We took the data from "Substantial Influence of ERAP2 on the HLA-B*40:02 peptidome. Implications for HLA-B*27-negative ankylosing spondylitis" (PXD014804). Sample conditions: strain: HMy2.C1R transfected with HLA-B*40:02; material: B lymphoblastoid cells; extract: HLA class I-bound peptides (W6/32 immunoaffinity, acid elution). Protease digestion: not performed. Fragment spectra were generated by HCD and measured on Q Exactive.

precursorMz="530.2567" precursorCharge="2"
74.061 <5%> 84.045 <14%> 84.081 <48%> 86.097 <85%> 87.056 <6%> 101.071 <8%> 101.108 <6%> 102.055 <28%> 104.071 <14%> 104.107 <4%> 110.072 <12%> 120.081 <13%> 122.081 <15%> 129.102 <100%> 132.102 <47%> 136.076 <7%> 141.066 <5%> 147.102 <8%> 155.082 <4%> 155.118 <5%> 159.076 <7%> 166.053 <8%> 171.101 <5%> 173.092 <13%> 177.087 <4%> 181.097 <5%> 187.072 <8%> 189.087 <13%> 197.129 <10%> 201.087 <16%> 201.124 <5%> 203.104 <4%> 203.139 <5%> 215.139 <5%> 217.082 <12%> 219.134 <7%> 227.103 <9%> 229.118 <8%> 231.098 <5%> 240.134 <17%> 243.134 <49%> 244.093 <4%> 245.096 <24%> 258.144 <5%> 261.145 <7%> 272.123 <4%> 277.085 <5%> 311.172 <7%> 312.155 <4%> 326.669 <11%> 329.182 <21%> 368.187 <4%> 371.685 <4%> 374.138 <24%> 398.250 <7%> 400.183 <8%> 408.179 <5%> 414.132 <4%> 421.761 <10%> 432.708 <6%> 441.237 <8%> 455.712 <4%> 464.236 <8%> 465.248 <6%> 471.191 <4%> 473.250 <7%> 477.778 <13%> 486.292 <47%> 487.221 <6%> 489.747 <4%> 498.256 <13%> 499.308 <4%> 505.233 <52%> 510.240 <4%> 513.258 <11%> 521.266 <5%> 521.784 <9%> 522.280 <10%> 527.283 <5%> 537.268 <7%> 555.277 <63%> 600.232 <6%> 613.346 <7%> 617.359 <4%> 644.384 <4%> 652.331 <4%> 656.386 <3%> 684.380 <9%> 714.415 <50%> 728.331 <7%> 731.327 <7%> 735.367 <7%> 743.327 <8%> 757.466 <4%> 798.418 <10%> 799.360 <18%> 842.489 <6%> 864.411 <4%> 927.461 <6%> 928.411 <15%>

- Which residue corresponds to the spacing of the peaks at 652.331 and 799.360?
  Difference 147.029, in line with methionine (M) with oxidation (residue mass 147.035).

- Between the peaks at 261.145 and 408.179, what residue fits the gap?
  The distance between the peaks is 147.034, which fits the residue mass of methionine (M) with oxidation, 147.035.

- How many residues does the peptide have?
  9 residues in total.

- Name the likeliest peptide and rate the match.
  1. KEAPEPM(+15.99)EL, probability 99%

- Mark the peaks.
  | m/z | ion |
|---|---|
| 132.102 | y1 |
| 261.145 | y2 |
| 408.179 | y3 |
| 505.233 | y4 |
| 731.327 | y6 |
| 258.144 | b2 |
| 329.182 | b3 |
| 555.277 | b5 |
| 652.331 | b6 |
| 326.669 | b6++ |
| 799.360 | b7 |
| 400.183 | b7++ |
| 928.411 | b8 |
| 243.134 | y2-H2O |
| 441.237 | y4-CH4SO |
| 487.221 | y4-H2O |
| 240.134 | b2-H2O |
| 311.172 | b3-H2O |
| 312.155 | b3-NH3 |
| 537.268 | b5-H2O |
| 735.367 | b7-CH4SO |
| 864.411 | b8-CH4SO |
| 101.108 | a1 |
| 527.283 | a5 |
| 498.256 | parent-CH4SO++ |
| 374.138 | internal-EPM(+15.99) |
| 471.191 | internal-PEPM(+15.99) |
| 600.232 | internal-PEPM(+15.99)E |
| 84.045 | immonium E-H2O |
| 84.081 | immonium K-NH3 |
| 86.097 | immonium L/I |
| 102.055 | immonium E |

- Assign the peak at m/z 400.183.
  The peak at m/z 400.183 comes from b7++, that is, the first 7 residues (KEAPEPM), charge 2+.